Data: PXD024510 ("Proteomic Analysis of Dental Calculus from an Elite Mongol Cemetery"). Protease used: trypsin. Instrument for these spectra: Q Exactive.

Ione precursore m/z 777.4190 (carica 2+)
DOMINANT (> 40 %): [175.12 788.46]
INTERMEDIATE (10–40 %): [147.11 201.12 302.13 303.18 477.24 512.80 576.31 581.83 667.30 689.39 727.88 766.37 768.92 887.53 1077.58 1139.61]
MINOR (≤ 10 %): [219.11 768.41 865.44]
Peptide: VSDIDHVVLVGGSTR
Conf.: high
Other candidates: none
Calculated monoisotopic mass: 1552.8209 Da | Mass error: +1.6 ppm | Share of listed intensity explained: 82% | Backbone bonds with an ion: 10 of 14 | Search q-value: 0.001
Interpreted peaks: 175.12 y1, 302.13 b3, 477.24 y5, 512.80 y10(2+), 576.31 y6, 667.30 b6, 689.39 y7, 727.88 y14(2+), 766.37 b7, 768.41 parent-H2O(2+), 788.46 y8, 865.44 b8, 887.53 y9, 1077.58 b10, 1139.61 y11